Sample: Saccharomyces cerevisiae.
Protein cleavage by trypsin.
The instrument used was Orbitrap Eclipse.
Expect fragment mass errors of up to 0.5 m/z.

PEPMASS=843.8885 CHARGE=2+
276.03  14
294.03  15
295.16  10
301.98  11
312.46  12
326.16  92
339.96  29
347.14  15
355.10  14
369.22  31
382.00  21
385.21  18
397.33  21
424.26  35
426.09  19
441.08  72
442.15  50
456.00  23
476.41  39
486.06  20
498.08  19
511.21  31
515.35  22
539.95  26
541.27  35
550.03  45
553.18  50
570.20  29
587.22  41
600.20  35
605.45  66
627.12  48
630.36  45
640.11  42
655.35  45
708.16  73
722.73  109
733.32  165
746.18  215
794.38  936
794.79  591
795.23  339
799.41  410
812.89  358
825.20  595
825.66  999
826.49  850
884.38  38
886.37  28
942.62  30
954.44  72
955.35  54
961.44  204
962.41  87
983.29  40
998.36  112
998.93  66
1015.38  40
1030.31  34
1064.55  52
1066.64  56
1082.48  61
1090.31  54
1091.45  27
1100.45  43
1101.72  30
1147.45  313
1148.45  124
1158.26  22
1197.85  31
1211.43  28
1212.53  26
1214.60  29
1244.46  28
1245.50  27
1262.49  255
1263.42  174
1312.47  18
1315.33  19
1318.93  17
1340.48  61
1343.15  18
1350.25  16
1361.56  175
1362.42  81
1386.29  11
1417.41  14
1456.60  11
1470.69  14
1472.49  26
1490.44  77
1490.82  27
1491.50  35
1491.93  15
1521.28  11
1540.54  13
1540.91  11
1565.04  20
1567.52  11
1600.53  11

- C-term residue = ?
  Lysine (K).

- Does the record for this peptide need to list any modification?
  No, nothing to report.

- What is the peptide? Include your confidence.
  VPEVDGEEVQEEAEK
Posterior probability: 99%

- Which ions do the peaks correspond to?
  326.16 -> b3, 347.14 -> y3, 397.33 -> a4, 587.22 -> y5-H2O, 733.32 -> y6, 746.18 -> y13 2+, 794.38 -> y14 2+, 954.44 -> b9, 955.35 -> b9 M+1, 961.44 -> y8, 962.41 -> y8 M+1, 1064.55 -> b10-H2O, 1082.48 -> b10, 1147.45 -> y10, 1148.45 -> y10 M+1, 1211.43 -> b11, 1212.53 -> b11 M+1, 1244.46 -> y11-H2O, 1262.49 -> y11, 1263.42 -> y11 M+1, 1340.48 -> b12, 1361.56 -> y12, 1362.42 -> y12 M+1

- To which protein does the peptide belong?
  RNA polymerase II degradation factor 1 (DEF1, P35732), residues 314 to 328.